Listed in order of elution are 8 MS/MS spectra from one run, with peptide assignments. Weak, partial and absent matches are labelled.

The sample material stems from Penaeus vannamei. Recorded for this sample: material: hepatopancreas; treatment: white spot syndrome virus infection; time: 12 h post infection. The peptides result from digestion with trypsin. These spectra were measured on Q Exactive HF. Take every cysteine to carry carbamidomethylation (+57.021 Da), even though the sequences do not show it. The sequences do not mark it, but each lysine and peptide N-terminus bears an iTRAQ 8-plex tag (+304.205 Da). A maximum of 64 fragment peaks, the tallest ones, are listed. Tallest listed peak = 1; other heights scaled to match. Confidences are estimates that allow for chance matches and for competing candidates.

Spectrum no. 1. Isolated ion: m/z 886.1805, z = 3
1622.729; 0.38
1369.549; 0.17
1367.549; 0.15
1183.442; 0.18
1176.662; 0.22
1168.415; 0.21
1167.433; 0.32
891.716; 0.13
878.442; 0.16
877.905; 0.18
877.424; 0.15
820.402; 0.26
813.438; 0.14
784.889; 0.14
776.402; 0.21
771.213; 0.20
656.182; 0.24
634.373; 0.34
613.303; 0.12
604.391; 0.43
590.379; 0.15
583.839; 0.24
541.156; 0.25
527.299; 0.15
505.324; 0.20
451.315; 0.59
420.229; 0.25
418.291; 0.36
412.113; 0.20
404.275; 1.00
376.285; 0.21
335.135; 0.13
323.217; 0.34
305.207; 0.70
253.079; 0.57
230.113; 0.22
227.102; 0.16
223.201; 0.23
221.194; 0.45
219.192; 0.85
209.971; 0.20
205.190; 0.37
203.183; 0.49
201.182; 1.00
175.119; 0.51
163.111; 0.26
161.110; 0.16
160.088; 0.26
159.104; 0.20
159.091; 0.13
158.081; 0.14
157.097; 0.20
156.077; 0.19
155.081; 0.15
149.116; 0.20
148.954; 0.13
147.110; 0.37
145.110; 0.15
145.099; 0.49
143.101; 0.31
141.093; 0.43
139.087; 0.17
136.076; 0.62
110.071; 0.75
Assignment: VQEDYIKDELHNLK - tentative, 45% / IYRHLEPALAFQLEINRLR - speculative, 15%
The fragments do not clearly separate these candidates.
Peak identities for the first candidate:
1622.729; 0.38 unknown
1369.549; 0.17 unknown
1367.549; 0.15 unknown
1183.442; 0.18 unknown
1176.662; 0.22 unknown
1168.415; 0.21 unknown
1167.433; 0.32 unknown
891.716; 0.13 unknown
878.442; 0.16 unknown
877.905; 0.18 unknown
877.424; 0.15 unknown
820.402; 0.26 unknown
813.438; 0.14 unknown
784.889; 0.14 unknown
776.402; 0.21 b4
771.213; 0.20 unknown
656.182; 0.24 unknown
634.373; 0.34 unknown
613.303; 0.12 unknown
604.391; 0.43 unknown
590.379; 0.15 unknown
583.839; 0.24 unknown
541.156; 0.25 unknown
527.299; 0.15 unknown
505.324; 0.20 unknown
451.315; 0.59 y1
420.229; 0.25 unknown
418.291; 0.36 unknown
412.113; 0.20 unknown
404.275; 1.00 b1
376.285; 0.21 a1
335.135; 0.13 unknown
323.217; 0.34 unknown
305.207; 0.70 unknown
253.079; 0.57 unknown
230.113; 0.22 unknown
227.102; 0.16 unknown
223.201; 0.23 unknown
221.194; 0.45 unknown
219.192; 0.85 unknown
209.971; 0.20 unknown
205.190; 0.37 unknown
203.183; 0.49 unknown
201.182; 1.00 unknown
175.119; 0.51 unknown
163.111; 0.26 unknown
161.110; 0.16 unknown
160.088; 0.26 unknown
159.104; 0.20 unknown
159.091; 0.13 unknown
158.081; 0.14 unknown
157.097; 0.20 unknown
156.077; 0.19 unknown
155.081; 0.15 unknown
149.116; 0.20 unknown
148.954; 0.13 unknown
147.110; 0.37 unknown
145.110; 0.15 unknown
145.099; 0.49 unknown
143.101; 0.31 unknown
141.093; 0.43 unknown
139.087; 0.17 unknown
136.076; 0.62 immonium Y
110.071; 0.75 immonium H

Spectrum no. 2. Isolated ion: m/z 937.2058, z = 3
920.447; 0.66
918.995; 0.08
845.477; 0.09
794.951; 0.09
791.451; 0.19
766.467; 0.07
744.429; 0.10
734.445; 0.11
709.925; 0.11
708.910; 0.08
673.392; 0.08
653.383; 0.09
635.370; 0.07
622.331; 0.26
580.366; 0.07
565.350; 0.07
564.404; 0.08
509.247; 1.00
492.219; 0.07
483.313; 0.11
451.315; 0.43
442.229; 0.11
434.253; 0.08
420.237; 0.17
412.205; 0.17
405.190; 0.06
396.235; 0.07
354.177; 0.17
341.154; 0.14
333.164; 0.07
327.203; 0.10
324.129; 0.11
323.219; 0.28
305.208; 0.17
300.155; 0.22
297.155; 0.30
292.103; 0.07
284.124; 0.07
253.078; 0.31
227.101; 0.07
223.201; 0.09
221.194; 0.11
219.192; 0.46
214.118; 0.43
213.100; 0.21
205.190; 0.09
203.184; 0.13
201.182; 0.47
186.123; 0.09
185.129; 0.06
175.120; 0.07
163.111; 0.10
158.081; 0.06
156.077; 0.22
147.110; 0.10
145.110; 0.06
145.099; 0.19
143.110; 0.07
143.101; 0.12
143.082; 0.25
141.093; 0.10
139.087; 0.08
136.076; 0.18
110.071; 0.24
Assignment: DLKPENLLLDDDQQLK - good, 90%
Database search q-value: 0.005
Peak identities:
920.447; 0.66 unknown
918.995; 0.08 unknown
845.477; 0.09 unknown
794.951; 0.09 unknown
791.451; 0.19 unknown
766.467; 0.07 b8^2
744.429; 0.10 unknown
734.445; 0.11 unknown
709.925; 0.11 b7^2
708.910; 0.08 unknown
673.392; 0.08 unknown
653.383; 0.09 b6^2
635.370; 0.07 unknown
622.331; 0.26 unknown
580.366; 0.07 unknown
565.350; 0.07 unknown
564.404; 0.08 y2
509.247; 1.00 unknown
492.219; 0.07 unknown
483.313; 0.11 b3^2
451.315; 0.43 y1
442.229; 0.11 unknown
434.253; 0.08 unknown
420.237; 0.17 b1
412.205; 0.17 unknown
405.190; 0.06 unknown
396.235; 0.07 unknown
354.177; 0.17 unknown
341.154; 0.14 unknown
333.164; 0.07 unknown
327.203; 0.10 unknown
324.129; 0.11 unknown
323.219; 0.28 unknown
305.208; 0.17 unknown
300.155; 0.22 unknown
297.155; 0.30 unknown
292.103; 0.07 unknown
284.124; 0.07 unknown
253.078; 0.31 unknown
227.101; 0.07 unknown
223.201; 0.09 unknown
221.194; 0.11 unknown
219.192; 0.46 unknown
214.118; 0.43 unknown
213.100; 0.21 unknown
205.190; 0.09 unknown
203.184; 0.13 unknown
201.182; 0.47 unknown
186.123; 0.09 unknown
185.129; 0.06 unknown
175.120; 0.07 unknown
163.111; 0.10 unknown
158.081; 0.06 unknown
156.077; 0.22 unknown
147.110; 0.10 unknown
145.110; 0.06 unknown
145.099; 0.19 unknown
143.110; 0.07 unknown
143.101; 0.12 unknown
143.082; 0.25 unknown
141.093; 0.10 unknown
139.087; 0.08 unknown
136.076; 0.18 unknown
110.071; 0.24 unknown

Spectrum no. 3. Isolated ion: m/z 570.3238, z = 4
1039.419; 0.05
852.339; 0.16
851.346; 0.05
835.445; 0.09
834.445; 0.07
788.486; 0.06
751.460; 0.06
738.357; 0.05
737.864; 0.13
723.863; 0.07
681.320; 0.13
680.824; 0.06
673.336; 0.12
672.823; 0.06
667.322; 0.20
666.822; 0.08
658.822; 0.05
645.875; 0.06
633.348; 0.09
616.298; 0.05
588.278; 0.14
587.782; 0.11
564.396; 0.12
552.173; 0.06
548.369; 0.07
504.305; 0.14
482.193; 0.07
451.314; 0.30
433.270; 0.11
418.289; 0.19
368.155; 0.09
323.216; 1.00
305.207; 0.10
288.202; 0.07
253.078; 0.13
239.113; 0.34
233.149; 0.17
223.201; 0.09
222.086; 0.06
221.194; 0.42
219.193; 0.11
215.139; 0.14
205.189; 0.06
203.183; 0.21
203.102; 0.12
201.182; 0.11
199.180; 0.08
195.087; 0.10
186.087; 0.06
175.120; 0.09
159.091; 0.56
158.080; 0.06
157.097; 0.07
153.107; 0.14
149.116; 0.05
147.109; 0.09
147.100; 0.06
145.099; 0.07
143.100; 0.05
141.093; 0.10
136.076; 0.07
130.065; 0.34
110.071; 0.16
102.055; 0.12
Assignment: GAAEGQGLGNAFLSHIK - good, 90%
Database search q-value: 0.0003
Peak identities:
1039.419; 0.05 unknown
852.339; 0.16 unknown
851.346; 0.05 unknown
835.445; 0.09 unknown
834.445; 0.07 unknown
788.486; 0.06 y4
751.460; 0.06 unknown
738.357; 0.05 unknown
737.864; 0.13 unknown
723.863; 0.07 unknown
681.320; 0.13 unknown
680.824; 0.06 unknown
673.336; 0.12 unknown
672.823; 0.06 unknown
667.322; 0.20 unknown
666.822; 0.08 unknown
658.822; 0.05 unknown
645.875; 0.06 y9^2
633.348; 0.09 b4
616.298; 0.05 unknown
588.278; 0.14 unknown
587.782; 0.11 unknown
564.396; 0.12 y2
552.173; 0.06 unknown
548.369; 0.07 unknown
504.305; 0.14 b3
482.193; 0.07 unknown
451.314; 0.30 y1
433.270; 0.11 b2
418.289; 0.19 unknown
368.155; 0.09 unknown
323.216; 1.00 unknown
305.207; 0.10 unknown
288.202; 0.07 unknown
253.078; 0.13 unknown
239.113; 0.34 unknown
233.149; 0.17 unknown
223.201; 0.09 unknown
222.086; 0.06 unknown
221.194; 0.42 unknown
219.193; 0.11 unknown
215.139; 0.14 unknown
205.189; 0.06 unknown
203.183; 0.21 unknown
203.102; 0.12 unknown
201.182; 0.11 unknown
199.180; 0.08 unknown
195.087; 0.10 unknown
186.087; 0.06 unknown
175.120; 0.09 unknown
159.091; 0.56 unknown
158.080; 0.06 unknown
157.097; 0.07 unknown
153.107; 0.14 unknown
149.116; 0.05 unknown
147.109; 0.09 unknown
147.100; 0.06 unknown
145.099; 0.07 unknown
143.100; 0.05 unknown
141.093; 0.10 unknown
136.076; 0.07 unknown
130.065; 0.34 unknown
110.071; 0.16 immonium H
102.055; 0.12 immonium E

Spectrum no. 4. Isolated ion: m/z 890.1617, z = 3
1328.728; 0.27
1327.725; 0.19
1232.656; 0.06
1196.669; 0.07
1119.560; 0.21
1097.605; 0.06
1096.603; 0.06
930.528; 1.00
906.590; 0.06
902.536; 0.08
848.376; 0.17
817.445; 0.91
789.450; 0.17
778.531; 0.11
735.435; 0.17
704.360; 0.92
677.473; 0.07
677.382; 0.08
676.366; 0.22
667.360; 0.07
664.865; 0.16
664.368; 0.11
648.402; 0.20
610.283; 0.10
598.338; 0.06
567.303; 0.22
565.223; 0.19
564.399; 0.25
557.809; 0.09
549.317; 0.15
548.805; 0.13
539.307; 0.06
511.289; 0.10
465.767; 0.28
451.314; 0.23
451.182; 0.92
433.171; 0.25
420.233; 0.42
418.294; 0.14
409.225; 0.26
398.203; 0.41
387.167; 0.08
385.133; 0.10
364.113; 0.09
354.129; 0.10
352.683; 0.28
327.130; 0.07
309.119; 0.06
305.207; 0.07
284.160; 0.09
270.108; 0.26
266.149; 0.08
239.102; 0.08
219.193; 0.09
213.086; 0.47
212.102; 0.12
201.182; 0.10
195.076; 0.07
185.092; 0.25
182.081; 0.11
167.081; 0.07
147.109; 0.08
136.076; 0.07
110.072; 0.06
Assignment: LMVSPDGDITVTNDGATILK - good, 90%
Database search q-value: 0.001
Peak identities:
1328.728; 0.27 unknown
1327.725; 0.19 unknown
1232.656; 0.06 b9
1196.669; 0.07 unknown
1119.560; 0.21 b8
1097.605; 0.06 unknown
1096.603; 0.06 unknown
930.528; 1.00 unknown
906.590; 0.06 y6
902.536; 0.08 unknown
848.376; 0.17 unknown
817.445; 0.91 unknown
789.450; 0.17 unknown
778.531; 0.11 y4
735.435; 0.17 b4
704.360; 0.92 unknown
677.473; 0.07 unknown
677.382; 0.08 unknown
676.366; 0.22 unknown
667.360; 0.07 unknown
664.865; 0.16 unknown
664.368; 0.11 unknown
648.402; 0.20 b3
610.283; 0.10 unknown
598.338; 0.06 unknown
567.303; 0.22 unknown
565.223; 0.19 unknown
564.399; 0.25 y2
557.809; 0.09 unknown
549.317; 0.15 unknown
548.805; 0.13 unknown
539.307; 0.06 unknown
511.289; 0.10 unknown
465.767; 0.28 unknown
451.314; 0.23 y1
451.182; 0.92 unknown
433.171; 0.25 unknown
420.233; 0.42 unknown
418.294; 0.14 b1
409.225; 0.26 unknown
398.203; 0.41 unknown
387.167; 0.08 unknown
385.133; 0.10 unknown
364.113; 0.09 unknown
354.129; 0.10 unknown
352.683; 0.28 unknown
327.130; 0.07 unknown
309.119; 0.06 unknown
305.207; 0.07 unknown
284.160; 0.09 unknown
270.108; 0.26 unknown
266.149; 0.08 unknown
239.102; 0.08 unknown
219.193; 0.09 unknown
213.086; 0.47 unknown
212.102; 0.12 unknown
201.182; 0.10 unknown
195.076; 0.07 unknown
185.092; 0.25 unknown
182.081; 0.11 unknown
167.081; 0.07 unknown
147.109; 0.08 unknown
136.076; 0.07 unknown
110.072; 0.06 unknown

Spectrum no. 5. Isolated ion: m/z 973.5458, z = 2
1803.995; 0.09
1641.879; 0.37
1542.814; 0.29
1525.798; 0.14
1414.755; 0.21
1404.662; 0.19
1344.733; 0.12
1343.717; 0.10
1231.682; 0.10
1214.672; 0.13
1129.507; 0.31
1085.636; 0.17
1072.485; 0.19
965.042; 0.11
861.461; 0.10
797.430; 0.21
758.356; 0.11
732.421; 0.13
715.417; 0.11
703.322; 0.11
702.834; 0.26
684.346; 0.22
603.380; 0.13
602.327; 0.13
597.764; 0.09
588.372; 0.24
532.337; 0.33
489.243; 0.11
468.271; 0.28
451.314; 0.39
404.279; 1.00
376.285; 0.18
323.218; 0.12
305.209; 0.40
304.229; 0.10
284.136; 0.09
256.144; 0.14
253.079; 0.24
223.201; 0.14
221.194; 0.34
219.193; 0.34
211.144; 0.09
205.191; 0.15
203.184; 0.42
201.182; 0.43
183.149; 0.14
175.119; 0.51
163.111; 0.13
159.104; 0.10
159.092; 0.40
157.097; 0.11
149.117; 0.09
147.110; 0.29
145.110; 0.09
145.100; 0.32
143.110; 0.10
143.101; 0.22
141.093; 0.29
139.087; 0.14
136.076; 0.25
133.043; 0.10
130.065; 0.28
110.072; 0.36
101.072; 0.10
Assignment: VQAEEGTLVILAAGDR - firm, 99%
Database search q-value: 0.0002
Peak identities:
1803.995; 0.09 unknown
1641.879; 0.37 unknown
1542.814; 0.29 y15
1525.798; 0.14 y15-NH3
1414.755; 0.21 y14
1404.662; 0.19 unknown
1344.733; 0.12 unknown
1343.717; 0.10 y13
1231.682; 0.10 b9
1214.672; 0.13 y12
1129.507; 0.31 unknown
1085.636; 0.17 y11
1072.485; 0.19 unknown
965.042; 0.11 precursor-NH3^2
861.461; 0.10 b5
797.430; 0.21 unknown
758.356; 0.11 unknown
732.421; 0.13 b4
715.417; 0.11 y7
703.322; 0.11 unknown
702.834; 0.26 unknown
684.346; 0.22 unknown
603.380; 0.13 b3
602.327; 0.13 y6
597.764; 0.09 unknown
588.372; 0.24 unknown
532.337; 0.33 b2
489.243; 0.11 y5
468.271; 0.28 unknown
451.314; 0.39 unknown
404.279; 1.00 b1
376.285; 0.18 a1
323.218; 0.12 unknown
305.209; 0.40 unknown
304.229; 0.10 unknown
284.136; 0.09 unknown
256.144; 0.14 unknown
253.079; 0.24 unknown
223.201; 0.14 unknown
221.194; 0.34 unknown
219.193; 0.34 unknown
211.144; 0.09 unknown
205.191; 0.15 unknown
203.184; 0.42 unknown
201.182; 0.43 unknown
183.149; 0.14 unknown
175.119; 0.51 y1
163.111; 0.13 unknown
159.104; 0.10 unknown
159.092; 0.40 unknown
157.097; 0.11 unknown
149.117; 0.09 unknown
147.110; 0.29 unknown
145.110; 0.09 unknown
145.100; 0.32 unknown
143.110; 0.10 unknown
143.101; 0.22 unknown
141.093; 0.29 unknown
139.087; 0.14 unknown
136.076; 0.25 unknown
133.043; 0.10 unknown
130.065; 0.28 unknown
110.072; 0.36 unknown
101.072; 0.10 immonium Q

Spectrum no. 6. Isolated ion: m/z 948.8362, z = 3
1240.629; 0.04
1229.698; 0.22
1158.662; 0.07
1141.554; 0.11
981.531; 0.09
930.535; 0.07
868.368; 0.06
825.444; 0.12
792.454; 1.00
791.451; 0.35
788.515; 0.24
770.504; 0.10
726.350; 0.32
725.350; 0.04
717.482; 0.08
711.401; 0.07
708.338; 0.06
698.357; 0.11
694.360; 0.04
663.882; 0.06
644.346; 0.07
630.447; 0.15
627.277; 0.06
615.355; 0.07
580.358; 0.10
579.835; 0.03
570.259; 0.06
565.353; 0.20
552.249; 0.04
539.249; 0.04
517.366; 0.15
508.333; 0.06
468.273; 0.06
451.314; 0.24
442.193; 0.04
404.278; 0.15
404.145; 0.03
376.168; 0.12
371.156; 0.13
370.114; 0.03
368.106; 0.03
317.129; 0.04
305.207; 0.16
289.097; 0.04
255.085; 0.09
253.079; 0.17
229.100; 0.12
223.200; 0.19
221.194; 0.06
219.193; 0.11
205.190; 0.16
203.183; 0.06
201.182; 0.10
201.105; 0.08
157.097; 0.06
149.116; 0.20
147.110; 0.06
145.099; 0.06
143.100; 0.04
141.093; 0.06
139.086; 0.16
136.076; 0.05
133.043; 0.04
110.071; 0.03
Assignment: VIISAPSADAPMFVCGVNMEK - firm, 99%
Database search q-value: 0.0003
Peak identities:
1240.629; 0.04 y8
1229.698; 0.22 b10
1158.662; 0.07 b9
1141.554; 0.11 y7
981.531; 0.09 y6
930.535; 0.07 unknown
868.368; 0.06 unknown
825.444; 0.12 y4
792.454; 1.00 unknown
791.451; 0.35 unknown
788.515; 0.24 b5
770.504; 0.10 b5-H2O
726.350; 0.32 unknown
725.350; 0.04 unknown
717.482; 0.08 b4
711.401; 0.07 y3
708.338; 0.06 unknown
698.357; 0.11 unknown
694.360; 0.04 y9^2
663.882; 0.06 unknown
644.346; 0.07 unknown
630.447; 0.15 b3
627.277; 0.06 unknown
615.355; 0.07 unknown
580.358; 0.10 y2
579.835; 0.03 unknown
570.259; 0.06 unknown
565.353; 0.20 unknown
552.249; 0.04 unknown
539.249; 0.04 unknown
517.366; 0.15 b2
508.333; 0.06 unknown
468.273; 0.06 unknown
451.314; 0.24 y1
442.193; 0.04 PSADA internal
404.278; 0.15 b1
404.145; 0.03 unknown
376.168; 0.12 PMF internal
371.156; 0.13 PSAD internal
370.114; 0.03 unknown
368.106; 0.03 unknown
317.129; 0.04 VCG internal
305.207; 0.16 unknown
289.097; 0.04 unknown
255.085; 0.09 unknown
253.079; 0.17 unknown
229.100; 0.12 unknown
223.200; 0.19 unknown
221.194; 0.06 unknown
219.193; 0.11 unknown
205.190; 0.16 unknown
203.183; 0.06 unknown
201.182; 0.10 unknown
201.105; 0.08 unknown
157.097; 0.06 unknown
149.116; 0.20 unknown
147.110; 0.06 unknown
145.099; 0.06 unknown
143.100; 0.04 unknown
141.093; 0.06 unknown
139.086; 0.16 unknown
136.076; 0.05 unknown
133.043; 0.04 immonium C(cam)
110.071; 0.03 unknown

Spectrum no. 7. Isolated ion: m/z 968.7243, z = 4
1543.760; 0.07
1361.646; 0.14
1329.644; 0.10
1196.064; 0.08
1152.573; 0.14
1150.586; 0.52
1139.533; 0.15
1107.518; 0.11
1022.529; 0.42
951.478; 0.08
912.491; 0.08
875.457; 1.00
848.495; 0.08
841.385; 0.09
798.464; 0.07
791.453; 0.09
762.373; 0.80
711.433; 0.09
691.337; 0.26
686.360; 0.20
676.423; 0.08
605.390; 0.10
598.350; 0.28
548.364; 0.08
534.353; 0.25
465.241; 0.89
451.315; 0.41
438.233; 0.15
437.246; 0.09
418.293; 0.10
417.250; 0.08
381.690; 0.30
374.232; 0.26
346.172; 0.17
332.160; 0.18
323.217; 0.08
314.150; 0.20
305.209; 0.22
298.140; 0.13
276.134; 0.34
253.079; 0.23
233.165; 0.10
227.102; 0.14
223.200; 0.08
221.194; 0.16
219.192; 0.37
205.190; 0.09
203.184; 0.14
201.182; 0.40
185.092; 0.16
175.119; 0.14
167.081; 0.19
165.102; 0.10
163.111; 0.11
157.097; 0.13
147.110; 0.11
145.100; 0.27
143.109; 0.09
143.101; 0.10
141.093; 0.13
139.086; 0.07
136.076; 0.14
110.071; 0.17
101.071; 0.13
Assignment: CPEALFQPSFLGMESCGIHETTYNSIM(+15.99)K - good, 90%
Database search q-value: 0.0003
Peak identities:
1543.760; 0.07 y10
1361.646; 0.14 y21^2
1329.644; 0.10 y21-CH4SO^2
1196.064; 0.08 y18^2
1152.573; 0.14 unknown
1150.586; 0.52 b7
1139.533; 0.15 y17^2
1107.518; 0.11 y17-CH4SO^2
1022.529; 0.42 b6
951.478; 0.08 unknown
912.491; 0.08 unknown
875.457; 1.00 b5
848.495; 0.08 unknown
841.385; 0.09 unknown
798.464; 0.07 y4
791.453; 0.09 unknown
762.373; 0.80 b4
711.433; 0.09 y3
691.337; 0.26 b3
686.360; 0.20 unknown
676.423; 0.08 unknown
605.390; 0.10 unknown
598.350; 0.28 y2
548.364; 0.08 unknown
534.353; 0.25 y2-CH4SO
465.241; 0.89 b1
451.315; 0.41 y1
438.233; 0.15 unknown
437.246; 0.09 a1
418.293; 0.10 unknown
417.250; 0.08 unknown
381.690; 0.30 unknown
374.232; 0.26 unknown
346.172; 0.17 unknown
332.160; 0.18 PSF internal
323.217; 0.08 unknown
314.150; 0.20 PSF-H2O internal
305.209; 0.22 cleaved tag
298.140; 0.13 PEA internal
276.134; 0.34 FQ internal
253.079; 0.23 unknown
233.165; 0.10 unknown
227.102; 0.14 PE internal
223.200; 0.08 unknown
221.194; 0.16 unknown
219.192; 0.37 unknown
205.190; 0.09 unknown
203.184; 0.14 unknown
201.182; 0.40 unknown
185.092; 0.16 PS internal
175.119; 0.14 unknown
167.081; 0.19 PS-H2O internal
165.102; 0.10 unknown
163.111; 0.11 unknown
157.097; 0.13 PS-CO internal
147.110; 0.11 unknown
145.100; 0.27 unknown
143.109; 0.09 unknown
143.101; 0.10 unknown
141.093; 0.13 unknown
139.086; 0.07 unknown
136.076; 0.14 immonium Y
110.071; 0.17 immonium H
101.071; 0.13 immonium Q

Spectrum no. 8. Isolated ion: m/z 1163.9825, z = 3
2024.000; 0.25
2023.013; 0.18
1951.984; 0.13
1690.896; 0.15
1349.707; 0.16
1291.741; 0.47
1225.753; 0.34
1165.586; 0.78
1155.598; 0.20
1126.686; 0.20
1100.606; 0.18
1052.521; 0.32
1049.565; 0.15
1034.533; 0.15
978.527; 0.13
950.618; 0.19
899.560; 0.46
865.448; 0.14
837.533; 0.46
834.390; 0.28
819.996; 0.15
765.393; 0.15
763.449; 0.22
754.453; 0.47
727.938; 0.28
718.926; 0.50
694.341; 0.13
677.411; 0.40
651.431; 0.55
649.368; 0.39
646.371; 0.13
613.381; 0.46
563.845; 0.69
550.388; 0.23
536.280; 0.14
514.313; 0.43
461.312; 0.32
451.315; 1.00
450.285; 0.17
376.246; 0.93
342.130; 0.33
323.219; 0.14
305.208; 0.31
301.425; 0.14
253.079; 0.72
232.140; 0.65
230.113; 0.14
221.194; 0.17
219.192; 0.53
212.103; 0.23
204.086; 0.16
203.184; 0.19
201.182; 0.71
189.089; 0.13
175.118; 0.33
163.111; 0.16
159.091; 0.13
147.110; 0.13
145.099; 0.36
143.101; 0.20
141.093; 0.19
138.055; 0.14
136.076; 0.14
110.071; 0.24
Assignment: RPLIDQVVQTALSETQDPEDISVTVK - firm, 99%
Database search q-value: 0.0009
Peak identities:
2024.000; 0.25 unknown
2023.013; 0.18 unknown
1951.984; 0.13 unknown
1690.896; 0.15 unknown
1349.707; 0.16 unknown
1291.741; 0.47 y9
1225.753; 0.34 b8
1165.586; 0.78 unknown
1155.598; 0.20 unknown
1126.686; 0.20 b7
1100.606; 0.18 unknown
1052.521; 0.32 unknown
1049.565; 0.15 unknown
1034.533; 0.15 unknown
978.527; 0.13 unknown
950.618; 0.19 y6
899.560; 0.46 b5
865.448; 0.14 unknown
837.533; 0.46 y5
834.390; 0.28 unknown
819.996; 0.15 b12^2
765.393; 0.15 unknown
763.449; 0.22 b11^2
754.453; 0.47 b11-H2O^2
727.938; 0.28 b10^2
718.926; 0.50 b10-H2O^2
694.341; 0.13 unknown
677.411; 0.40 b9^2
651.431; 0.55 y3
649.368; 0.39 unknown
646.371; 0.13 y9^2
613.381; 0.46 b8^2
563.845; 0.69 b7^2
550.388; 0.23 y2
536.280; 0.14 unknown
514.313; 0.43 b6^2
461.312; 0.32 b1
451.315; 1.00 y1
450.285; 0.17 b5^2
376.246; 0.93 unknown
342.130; 0.33 DPE internal
323.219; 0.14 unknown
305.208; 0.31 unknown
301.425; 0.14 unknown
253.079; 0.72 unknown
232.140; 0.65 unknown
230.113; 0.14 QT internal
221.194; 0.17 unknown
219.192; 0.53 unknown
212.103; 0.23 QT-H2O internal
204.086; 0.16 unknown
203.184; 0.19 unknown
201.182; 0.71 unknown
189.089; 0.13 unknown
175.118; 0.33 unknown
163.111; 0.16 unknown
159.091; 0.13 unknown
147.110; 0.13 unknown
145.099; 0.36 unknown
143.101; 0.20 unknown
141.093; 0.19 unknown
138.055; 0.14 unknown
136.076; 0.14 unknown
110.071; 0.24 unknown